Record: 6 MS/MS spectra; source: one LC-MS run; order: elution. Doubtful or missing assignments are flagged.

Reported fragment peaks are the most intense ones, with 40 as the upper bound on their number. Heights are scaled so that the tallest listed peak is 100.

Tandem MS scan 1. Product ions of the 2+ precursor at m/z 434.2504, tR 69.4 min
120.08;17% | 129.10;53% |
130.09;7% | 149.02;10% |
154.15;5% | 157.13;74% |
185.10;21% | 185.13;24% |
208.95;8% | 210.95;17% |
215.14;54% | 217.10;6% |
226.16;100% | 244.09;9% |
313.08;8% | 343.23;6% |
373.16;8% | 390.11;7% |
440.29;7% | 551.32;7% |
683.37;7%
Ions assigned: [(215.14, "y2"), (343.23, "y3"), (440.29, "y4"), (683.37, "y6"), (185.13, "b2"), (551.32, "y5-NH3"), (157.13, "a2")]
Top hit: ALDQPKPV (75%)

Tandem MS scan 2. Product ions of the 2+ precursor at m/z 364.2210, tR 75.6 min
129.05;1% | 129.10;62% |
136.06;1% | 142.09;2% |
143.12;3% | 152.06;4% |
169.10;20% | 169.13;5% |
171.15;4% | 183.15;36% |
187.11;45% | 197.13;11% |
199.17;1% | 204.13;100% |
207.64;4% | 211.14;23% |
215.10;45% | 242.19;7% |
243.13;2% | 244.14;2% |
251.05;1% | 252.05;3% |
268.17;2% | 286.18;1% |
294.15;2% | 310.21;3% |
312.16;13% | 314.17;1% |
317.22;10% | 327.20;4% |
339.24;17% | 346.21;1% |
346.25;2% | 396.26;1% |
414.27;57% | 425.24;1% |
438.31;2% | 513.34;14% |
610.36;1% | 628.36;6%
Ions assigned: [(204.13, "y2"), (513.34, "y5"), (628.36, "y6"), (215.10, "b2"), (425.24, "b4"), (129.10, "y1-H2O"), (286.18, "y3-NH3"), (610.36, "y6-H2O"), (187.11, "a2"), (169.13, "int PV-CO"), (183.15, "int IP-CO"), (197.13, "int PV"), (211.14, "int IP"), (310.21, "int IPV")]
Top hit: VDIPVGK (55%)

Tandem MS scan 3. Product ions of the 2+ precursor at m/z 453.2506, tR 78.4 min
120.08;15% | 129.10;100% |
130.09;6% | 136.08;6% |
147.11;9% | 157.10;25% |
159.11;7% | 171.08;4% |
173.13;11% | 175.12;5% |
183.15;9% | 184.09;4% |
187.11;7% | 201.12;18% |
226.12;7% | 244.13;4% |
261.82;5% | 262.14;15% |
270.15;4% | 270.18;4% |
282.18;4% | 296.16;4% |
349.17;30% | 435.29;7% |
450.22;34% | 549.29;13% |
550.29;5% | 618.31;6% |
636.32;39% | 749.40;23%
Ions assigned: [(147.11, "y1"), (450.22, "y4"), (549.29, "y5"), (636.32, "y6"), (749.40, "y7"), (157.10, "b2"), (270.18, "b3"), (130.09, "y1-NH3"), (129.10, "a2"), (159.11, "int SV-CO"), (173.13, "int IS-CO"), (187.11, "int SV"), (201.12, "int IS")]
Top hit: VGISVSSEK (90%)
Chemical formula: C38H68N10O15 | Order taken from the database: V1-G2, S6-E8

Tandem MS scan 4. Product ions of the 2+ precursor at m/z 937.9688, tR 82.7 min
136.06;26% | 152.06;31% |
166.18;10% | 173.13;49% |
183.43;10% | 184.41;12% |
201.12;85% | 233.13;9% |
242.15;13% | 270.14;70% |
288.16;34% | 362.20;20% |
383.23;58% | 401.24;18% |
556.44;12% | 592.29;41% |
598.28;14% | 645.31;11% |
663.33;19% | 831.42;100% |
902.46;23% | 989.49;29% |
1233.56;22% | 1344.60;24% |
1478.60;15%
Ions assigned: [(362.20, "y3"), (592.29, "y5"), (663.33, "y6"), (831.42, "y8"), (902.46, "y9"), (989.49, "y10"), (1233.56, "y12"), (201.12, "b2"), (288.16, "b3"), (401.24, "b4"), (1344.60, "y13-NH3"), (270.14, "b3-H2O"), (383.23, "b4-H2O"), (173.13, "a2"), (242.15, "int IQ")]
Top hit: TVSLIQDESAPAATEQSK (99%)
Chemical formula: C78H131N21O32 | Order taken from the database: T1-V2, I5-Q6, D7-E8, P11-A12, T14-E15, Q16-K18

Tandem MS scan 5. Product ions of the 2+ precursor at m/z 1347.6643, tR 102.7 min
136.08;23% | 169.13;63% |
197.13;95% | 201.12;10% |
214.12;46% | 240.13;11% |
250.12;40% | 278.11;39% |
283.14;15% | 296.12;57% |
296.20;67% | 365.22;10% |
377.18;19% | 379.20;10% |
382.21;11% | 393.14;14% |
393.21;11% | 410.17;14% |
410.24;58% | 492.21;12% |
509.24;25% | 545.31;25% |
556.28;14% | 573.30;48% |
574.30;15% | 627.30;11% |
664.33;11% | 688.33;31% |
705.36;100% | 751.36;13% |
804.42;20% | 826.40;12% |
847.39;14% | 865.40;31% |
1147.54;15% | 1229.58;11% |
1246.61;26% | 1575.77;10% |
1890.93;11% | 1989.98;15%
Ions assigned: [(296.12, "y2"), (410.17, "y3"), (509.24, "y4"), (705.36, "y6"), (804.42, "y7"), (664.33, "b6"), (751.36, "b7"), (865.40, "b8"), (1147.54, "b11"), (1246.61, "b12"), (1575.77, "b15"), (1890.93, "b18"), (1989.98, "b19"), (278.11, "y2-H2O"), (393.14, "y3-NH3"), (492.21, "y4-NH3"), (688.33, "y6-NH3"), (847.39, "b8-H2O"), (1229.58, "b12-NH3"), (169.13, "int VP-CO"), (197.13, "int VP"), (201.12, "int SL"), (214.12, "int VN"), (283.14, "int PNA"), (296.20, "int VVP"), (377.18, "int VNY"), (382.21, "int PNAV"), (410.24, "int PVVN"), (573.30, "int PVVNY"), (136.08, "immonium Y")]
Top hit: YSGVEKSNPNAVSLEDTVVPVVNYN (90%)
Chemical formula: C118H184N30O42 | Order taken from the database: Y1-K6, P9-A11, S13-E15, D16-V18, P20-V21, Y24-N25

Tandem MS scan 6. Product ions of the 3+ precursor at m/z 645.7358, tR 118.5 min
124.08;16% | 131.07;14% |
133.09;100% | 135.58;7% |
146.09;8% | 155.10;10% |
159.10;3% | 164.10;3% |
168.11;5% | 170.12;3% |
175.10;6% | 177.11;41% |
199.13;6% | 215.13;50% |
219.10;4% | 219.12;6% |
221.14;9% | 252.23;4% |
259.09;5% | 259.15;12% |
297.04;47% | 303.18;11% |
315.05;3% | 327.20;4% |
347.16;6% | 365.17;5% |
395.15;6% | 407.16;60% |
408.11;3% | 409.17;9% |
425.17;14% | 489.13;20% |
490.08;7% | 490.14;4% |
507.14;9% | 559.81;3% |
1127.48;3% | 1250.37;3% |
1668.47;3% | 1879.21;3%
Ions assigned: nothing assigned
Top hit: unknown

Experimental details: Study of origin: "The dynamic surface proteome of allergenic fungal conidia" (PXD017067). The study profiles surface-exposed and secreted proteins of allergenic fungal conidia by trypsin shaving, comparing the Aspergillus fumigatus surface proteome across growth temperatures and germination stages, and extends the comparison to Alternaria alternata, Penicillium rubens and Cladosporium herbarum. Sample conditions: strain: CEA10; material: resting conidia. The digest was prepared with trypsin. Source instrument: Q Exactive.